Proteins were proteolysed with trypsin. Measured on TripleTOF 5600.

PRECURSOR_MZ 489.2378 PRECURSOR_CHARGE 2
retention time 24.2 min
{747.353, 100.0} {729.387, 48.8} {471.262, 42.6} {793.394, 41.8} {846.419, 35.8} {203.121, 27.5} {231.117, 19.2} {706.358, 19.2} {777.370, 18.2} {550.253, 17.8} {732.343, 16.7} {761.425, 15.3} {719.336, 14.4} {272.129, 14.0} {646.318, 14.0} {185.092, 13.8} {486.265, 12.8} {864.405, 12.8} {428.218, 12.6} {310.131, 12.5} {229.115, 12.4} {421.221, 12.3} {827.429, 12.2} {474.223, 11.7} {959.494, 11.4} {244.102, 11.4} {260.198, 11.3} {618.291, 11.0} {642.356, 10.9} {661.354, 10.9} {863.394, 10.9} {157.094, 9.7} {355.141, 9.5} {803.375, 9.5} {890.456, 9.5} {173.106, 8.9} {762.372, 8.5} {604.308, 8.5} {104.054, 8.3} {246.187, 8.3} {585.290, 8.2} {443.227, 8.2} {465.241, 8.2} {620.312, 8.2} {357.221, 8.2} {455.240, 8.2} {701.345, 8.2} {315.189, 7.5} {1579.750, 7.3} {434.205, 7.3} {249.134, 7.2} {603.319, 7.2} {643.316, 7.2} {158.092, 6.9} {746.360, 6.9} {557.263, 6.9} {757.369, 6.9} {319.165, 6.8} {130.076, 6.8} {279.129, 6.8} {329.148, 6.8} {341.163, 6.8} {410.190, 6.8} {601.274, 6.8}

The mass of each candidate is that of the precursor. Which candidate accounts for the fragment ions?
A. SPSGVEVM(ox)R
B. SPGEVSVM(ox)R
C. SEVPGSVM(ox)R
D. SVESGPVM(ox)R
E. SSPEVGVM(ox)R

A fits best. Matches among the b and y ions: 10 for A, 6 for B, 4 for C, 4 for D and 6 for E.

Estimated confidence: near certain, 99%
Fragment assignments: 104.054 = M immonium, 157.094 = a2, 158.092 = y1-NH3, 185.092 = b2, 272.129 = b3, 329.148 = b4, 421.221 = y3, 428.218 = b5, 557.263 = b6, 706.358 = y6, 793.394 = y7, 803.375 = b8, 890.456 = y8